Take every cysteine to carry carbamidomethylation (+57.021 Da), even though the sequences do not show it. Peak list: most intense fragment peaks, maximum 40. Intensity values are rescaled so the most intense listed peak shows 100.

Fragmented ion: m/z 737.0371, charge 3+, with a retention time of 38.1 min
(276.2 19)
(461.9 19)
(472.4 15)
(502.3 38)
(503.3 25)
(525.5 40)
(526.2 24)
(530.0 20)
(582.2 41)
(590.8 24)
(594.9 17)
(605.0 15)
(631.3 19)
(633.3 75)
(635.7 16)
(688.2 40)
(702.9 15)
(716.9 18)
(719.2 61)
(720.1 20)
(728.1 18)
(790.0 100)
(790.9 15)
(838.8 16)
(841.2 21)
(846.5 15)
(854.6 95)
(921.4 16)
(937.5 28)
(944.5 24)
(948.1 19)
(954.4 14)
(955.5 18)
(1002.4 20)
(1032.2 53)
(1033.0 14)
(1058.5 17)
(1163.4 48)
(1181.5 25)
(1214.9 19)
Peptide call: VLRPAEVGVTEGGPSEEPEEK - good, 90%
Monoisotopic mass: 2208.0910 Da
Backbone bonds with an ion: 7 of 20
Order taken from the database: V1-E11, P14-E16, P18-E19
Identified fragments:
y2	276.2
y4	502.3
y5	631.3
y8	944.5
y10	1058.5
y10²⁺	530.0
b12²⁺	605.0
b13²⁺	633.3
b16²⁺	790.0
b17²⁺	854.6
b20²⁺	1032.2
y18²⁺ or b9	921.4

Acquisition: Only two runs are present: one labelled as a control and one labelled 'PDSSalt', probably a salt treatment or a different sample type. enzyme=trypsin. The method of fragmentation was CID. Expect fragment mass errors of up to 0.5 m/z.